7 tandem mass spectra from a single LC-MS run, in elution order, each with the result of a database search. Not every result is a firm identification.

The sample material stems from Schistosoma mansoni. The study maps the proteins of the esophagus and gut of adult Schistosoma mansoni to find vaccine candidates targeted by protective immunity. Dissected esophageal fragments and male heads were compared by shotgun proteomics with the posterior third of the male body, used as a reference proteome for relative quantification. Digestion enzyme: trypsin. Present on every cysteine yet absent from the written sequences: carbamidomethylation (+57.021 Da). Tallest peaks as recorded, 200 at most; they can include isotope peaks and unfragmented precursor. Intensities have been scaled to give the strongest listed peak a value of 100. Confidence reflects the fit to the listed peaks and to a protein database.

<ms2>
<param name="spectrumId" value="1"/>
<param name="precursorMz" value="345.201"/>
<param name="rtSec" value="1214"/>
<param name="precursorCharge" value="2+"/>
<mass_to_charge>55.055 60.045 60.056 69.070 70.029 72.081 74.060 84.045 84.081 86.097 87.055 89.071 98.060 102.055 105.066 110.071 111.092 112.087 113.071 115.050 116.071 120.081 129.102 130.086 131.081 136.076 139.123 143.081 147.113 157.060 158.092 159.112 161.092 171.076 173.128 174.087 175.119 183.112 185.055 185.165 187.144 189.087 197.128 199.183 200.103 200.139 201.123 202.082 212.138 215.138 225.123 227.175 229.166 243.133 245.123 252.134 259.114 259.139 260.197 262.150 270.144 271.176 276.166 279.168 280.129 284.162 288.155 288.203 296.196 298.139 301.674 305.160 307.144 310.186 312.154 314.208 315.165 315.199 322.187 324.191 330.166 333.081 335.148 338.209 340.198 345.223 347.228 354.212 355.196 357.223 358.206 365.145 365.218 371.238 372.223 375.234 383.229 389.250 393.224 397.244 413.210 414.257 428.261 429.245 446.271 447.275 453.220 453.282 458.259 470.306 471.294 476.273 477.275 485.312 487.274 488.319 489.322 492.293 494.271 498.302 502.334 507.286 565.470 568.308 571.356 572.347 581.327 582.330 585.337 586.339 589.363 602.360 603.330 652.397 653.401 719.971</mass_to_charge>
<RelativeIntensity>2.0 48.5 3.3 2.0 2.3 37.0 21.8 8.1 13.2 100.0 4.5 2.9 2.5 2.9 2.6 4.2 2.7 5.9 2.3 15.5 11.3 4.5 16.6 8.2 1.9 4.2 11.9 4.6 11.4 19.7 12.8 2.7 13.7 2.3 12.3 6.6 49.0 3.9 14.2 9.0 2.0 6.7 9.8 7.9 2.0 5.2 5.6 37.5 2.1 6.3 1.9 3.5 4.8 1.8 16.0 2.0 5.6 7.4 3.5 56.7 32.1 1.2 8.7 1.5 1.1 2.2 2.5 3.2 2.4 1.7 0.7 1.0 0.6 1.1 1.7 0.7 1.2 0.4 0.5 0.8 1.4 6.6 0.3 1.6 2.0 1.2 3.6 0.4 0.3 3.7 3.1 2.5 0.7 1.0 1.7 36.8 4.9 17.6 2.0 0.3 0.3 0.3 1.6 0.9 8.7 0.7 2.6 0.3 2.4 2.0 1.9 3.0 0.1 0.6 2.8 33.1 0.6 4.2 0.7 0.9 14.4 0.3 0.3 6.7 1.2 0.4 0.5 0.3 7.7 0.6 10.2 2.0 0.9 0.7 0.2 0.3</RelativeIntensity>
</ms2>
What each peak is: -
Putative IDs: none found

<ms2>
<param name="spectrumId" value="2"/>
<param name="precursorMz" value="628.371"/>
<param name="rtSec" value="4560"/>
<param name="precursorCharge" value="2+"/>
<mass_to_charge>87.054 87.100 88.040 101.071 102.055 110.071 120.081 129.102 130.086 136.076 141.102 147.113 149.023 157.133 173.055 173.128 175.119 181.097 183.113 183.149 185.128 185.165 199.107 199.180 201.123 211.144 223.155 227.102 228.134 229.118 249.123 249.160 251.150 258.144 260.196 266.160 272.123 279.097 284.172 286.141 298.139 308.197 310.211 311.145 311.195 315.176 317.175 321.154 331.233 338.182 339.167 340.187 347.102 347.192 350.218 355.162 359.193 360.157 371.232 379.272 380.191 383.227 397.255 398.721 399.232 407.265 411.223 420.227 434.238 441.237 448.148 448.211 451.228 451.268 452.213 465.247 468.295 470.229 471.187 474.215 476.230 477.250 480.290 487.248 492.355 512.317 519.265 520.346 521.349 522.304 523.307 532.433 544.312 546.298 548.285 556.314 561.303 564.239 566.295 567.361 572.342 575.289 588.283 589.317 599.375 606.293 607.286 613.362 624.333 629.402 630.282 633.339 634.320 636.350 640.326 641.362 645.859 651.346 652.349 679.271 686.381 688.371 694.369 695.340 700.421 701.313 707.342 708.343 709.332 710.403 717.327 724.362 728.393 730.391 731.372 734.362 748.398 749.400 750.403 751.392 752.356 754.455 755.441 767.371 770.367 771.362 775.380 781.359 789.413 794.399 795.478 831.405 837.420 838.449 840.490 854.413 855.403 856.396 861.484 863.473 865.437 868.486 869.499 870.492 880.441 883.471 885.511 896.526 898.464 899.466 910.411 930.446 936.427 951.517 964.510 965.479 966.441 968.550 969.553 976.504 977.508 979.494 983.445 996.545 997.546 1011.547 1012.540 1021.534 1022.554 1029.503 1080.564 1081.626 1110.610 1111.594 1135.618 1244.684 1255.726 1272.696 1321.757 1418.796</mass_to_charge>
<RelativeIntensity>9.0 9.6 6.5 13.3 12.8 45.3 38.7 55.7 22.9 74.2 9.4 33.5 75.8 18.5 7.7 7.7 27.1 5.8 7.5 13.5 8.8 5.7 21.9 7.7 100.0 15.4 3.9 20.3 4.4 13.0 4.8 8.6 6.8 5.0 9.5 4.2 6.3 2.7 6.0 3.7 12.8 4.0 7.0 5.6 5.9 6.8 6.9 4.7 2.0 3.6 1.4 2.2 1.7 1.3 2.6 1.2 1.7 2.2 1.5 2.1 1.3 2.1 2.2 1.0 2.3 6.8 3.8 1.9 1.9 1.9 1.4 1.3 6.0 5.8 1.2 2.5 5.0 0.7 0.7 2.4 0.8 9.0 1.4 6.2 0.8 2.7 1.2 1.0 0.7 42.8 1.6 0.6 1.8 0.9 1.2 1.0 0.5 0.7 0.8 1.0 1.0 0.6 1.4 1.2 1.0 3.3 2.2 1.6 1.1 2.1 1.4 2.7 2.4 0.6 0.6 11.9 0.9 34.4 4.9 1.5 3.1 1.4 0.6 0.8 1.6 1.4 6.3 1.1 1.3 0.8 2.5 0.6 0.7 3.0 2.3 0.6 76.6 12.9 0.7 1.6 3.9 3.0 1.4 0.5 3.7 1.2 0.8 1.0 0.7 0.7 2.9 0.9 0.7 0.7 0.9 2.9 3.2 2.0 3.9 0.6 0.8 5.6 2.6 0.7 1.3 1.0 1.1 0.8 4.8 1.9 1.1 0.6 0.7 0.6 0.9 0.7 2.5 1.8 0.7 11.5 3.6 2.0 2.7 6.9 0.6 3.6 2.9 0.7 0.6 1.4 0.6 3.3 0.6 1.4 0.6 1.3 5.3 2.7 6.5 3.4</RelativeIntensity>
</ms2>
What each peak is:
  147.113 y1 +K
  260.196 y2 +L
  308.197 y5(2+) +INQ
  399.232 b3 +RLE
  512.317 b4 +I
  641.362 b5 +E
  754.455 b6 +I
  868.486 b7 +N
  996.545 b8 +Q
  129.102 y1-18
  130.086 y1-17
  371.232 y3-17
  840.490 y7-17
  968.550 y8-18
  1081.626 y9-18
  624.333 b5-17
  613.362 a5
  1255.726 precursor
  87.054 immonium N
  101.071 immonium Q
  102.055 immonium E
  969.553 y8-18+i
  997.546 b8+i
Putative IDs: {"RLEIEINQLK": "80%", "something else": "20%"}
Probably co-isolated: DGVQFTEGCIK, charge 2, m/z 627.29; its peaks: b2 173.055, b3 272.123, y3 420.227, y4 477.250, y5 606.293, y6 707.342

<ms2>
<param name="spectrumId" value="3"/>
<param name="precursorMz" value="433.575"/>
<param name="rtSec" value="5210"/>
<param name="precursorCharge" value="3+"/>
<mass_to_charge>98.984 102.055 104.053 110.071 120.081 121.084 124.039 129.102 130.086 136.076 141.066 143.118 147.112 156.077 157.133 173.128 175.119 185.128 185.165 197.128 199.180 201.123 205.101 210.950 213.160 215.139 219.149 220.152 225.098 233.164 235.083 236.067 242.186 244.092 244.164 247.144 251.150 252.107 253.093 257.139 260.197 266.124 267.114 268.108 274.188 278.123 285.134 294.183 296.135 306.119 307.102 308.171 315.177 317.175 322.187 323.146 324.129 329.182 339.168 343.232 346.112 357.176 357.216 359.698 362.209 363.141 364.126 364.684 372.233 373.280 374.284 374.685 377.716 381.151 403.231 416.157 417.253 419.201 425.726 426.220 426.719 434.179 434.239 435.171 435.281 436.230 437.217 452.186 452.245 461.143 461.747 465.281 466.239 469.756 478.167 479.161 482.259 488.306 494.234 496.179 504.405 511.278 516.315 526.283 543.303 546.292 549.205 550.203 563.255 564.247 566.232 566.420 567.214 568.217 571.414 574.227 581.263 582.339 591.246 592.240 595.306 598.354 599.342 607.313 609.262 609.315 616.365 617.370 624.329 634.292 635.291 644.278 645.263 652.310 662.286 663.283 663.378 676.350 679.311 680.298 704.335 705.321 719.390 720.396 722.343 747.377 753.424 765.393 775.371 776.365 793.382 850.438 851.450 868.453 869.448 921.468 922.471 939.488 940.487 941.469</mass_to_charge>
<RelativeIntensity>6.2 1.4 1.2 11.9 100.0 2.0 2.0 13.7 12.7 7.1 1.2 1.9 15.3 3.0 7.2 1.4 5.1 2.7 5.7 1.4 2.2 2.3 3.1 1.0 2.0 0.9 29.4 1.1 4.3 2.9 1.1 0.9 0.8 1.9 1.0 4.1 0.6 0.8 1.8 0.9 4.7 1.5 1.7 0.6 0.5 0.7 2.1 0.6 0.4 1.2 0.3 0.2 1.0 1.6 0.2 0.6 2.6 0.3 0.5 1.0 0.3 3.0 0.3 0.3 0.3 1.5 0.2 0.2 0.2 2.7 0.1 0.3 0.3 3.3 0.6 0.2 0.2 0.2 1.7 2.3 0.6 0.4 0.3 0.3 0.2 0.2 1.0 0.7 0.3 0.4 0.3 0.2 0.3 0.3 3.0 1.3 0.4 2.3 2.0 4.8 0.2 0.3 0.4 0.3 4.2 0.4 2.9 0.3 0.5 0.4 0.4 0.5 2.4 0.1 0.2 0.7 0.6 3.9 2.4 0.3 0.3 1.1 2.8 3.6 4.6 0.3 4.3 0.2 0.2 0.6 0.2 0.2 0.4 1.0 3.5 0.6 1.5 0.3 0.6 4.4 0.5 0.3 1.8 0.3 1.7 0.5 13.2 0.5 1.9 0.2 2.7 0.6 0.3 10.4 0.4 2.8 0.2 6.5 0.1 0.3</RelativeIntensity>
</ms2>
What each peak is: -
Putative IDs: no reliable match

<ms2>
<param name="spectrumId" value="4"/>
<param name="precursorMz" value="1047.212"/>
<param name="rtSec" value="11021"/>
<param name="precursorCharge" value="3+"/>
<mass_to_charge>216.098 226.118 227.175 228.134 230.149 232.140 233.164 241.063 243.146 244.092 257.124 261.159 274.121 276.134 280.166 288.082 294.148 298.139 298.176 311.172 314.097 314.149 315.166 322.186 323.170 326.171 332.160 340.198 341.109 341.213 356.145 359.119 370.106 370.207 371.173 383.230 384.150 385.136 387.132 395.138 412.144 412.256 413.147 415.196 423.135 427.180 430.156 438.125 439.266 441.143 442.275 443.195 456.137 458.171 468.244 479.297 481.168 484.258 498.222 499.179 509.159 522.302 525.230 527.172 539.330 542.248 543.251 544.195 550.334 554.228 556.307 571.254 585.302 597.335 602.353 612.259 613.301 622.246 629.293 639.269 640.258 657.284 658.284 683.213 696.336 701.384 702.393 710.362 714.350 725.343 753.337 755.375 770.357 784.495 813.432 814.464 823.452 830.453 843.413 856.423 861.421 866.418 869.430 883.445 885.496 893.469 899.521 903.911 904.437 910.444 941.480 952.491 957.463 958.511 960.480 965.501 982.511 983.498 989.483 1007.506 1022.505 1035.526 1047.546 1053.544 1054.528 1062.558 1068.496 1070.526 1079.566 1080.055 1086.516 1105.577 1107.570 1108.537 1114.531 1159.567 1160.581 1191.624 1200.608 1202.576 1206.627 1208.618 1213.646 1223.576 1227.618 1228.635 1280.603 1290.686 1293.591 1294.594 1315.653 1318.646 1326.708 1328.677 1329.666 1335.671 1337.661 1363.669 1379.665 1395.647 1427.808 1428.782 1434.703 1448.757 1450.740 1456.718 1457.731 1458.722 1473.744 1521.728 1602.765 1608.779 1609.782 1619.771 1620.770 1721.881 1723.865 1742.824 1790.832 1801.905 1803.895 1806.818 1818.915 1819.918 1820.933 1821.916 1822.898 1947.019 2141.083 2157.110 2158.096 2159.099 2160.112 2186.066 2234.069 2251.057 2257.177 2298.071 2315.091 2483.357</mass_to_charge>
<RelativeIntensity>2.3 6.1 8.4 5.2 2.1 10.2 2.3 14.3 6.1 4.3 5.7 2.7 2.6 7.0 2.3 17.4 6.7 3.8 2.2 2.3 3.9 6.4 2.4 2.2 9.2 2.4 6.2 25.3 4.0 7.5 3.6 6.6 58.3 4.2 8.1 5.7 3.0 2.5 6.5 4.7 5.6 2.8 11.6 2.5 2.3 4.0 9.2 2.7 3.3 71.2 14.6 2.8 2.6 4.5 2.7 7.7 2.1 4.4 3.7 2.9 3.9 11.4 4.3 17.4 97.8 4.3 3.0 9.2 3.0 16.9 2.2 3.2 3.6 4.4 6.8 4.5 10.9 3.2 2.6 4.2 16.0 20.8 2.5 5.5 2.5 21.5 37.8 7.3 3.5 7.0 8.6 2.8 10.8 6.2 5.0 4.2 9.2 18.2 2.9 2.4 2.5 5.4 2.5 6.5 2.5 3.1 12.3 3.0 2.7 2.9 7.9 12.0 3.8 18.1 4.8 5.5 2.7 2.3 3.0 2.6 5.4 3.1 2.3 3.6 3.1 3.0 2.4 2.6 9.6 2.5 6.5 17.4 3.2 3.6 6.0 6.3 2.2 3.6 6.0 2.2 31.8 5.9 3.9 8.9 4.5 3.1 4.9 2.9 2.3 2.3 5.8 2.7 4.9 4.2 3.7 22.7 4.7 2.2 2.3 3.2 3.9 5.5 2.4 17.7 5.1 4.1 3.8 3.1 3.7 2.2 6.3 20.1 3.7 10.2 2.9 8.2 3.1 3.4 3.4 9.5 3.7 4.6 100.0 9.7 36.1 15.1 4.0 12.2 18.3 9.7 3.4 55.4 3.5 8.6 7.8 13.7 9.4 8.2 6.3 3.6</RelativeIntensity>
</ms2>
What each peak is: -
Putative IDs: unknown

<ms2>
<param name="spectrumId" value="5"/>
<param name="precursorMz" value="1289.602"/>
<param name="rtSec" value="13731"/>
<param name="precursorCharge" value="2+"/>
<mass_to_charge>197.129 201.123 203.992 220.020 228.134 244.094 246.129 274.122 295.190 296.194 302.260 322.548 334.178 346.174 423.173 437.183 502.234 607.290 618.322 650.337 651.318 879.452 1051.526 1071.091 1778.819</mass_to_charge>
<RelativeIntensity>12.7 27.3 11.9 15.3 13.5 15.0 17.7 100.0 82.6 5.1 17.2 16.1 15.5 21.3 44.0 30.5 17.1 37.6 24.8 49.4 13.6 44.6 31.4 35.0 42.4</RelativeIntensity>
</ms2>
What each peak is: -
Putative IDs: unknown

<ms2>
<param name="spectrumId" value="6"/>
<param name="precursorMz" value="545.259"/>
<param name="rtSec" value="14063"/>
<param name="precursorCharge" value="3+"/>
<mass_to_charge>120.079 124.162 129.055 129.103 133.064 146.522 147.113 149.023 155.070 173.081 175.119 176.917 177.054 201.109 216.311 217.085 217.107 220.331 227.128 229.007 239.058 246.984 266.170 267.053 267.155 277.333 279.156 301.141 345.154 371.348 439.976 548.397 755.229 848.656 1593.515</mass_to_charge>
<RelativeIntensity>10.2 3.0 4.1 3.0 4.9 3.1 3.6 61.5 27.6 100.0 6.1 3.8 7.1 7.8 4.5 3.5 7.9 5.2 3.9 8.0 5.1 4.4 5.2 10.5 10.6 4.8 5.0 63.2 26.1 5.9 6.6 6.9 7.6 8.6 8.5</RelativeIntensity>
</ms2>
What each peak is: -
Putative IDs: no peptide assigned

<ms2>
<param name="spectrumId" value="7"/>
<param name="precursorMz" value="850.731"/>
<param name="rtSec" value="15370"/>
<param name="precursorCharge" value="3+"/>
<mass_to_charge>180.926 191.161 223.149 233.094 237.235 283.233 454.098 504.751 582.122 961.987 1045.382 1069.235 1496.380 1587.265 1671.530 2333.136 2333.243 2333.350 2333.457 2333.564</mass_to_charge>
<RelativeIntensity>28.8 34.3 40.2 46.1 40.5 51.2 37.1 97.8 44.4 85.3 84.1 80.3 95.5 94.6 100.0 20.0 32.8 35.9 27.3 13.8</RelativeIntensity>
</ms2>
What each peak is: -
Putative IDs: unknown